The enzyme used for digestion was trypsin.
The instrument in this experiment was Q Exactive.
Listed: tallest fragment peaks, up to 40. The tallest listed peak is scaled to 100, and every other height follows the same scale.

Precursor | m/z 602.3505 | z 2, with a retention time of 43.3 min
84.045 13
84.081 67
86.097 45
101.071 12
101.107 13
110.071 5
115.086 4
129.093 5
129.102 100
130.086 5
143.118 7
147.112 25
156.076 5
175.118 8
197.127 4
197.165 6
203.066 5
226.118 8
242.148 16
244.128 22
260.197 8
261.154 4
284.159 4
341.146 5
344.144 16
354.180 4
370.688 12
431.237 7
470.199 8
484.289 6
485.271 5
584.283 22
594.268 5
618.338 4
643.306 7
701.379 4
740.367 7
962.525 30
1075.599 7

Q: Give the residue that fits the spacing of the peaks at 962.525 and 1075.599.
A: A residue mass of 113.084, that of leucine or isoleucine (L/I), matches the observed gap of 113.074.

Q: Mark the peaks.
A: y1 +K 147.112; y5 618.338; y9 962.525; y10 +I 1075.599; b7 701.379; y1-H2O 129.102; y1-NH3 130.086; y2-H2O 244.128; a1 101.107; immonium K-NH3 84.081; immonium L/I 86.097

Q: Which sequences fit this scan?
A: KISSAVDKLDK (confident)

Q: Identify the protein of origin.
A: Histidine--tRNA ligase, mitochondrial (HTS1, P07263), residues 232 to 242.

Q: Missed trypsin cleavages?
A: missed=2; after K1 and K8.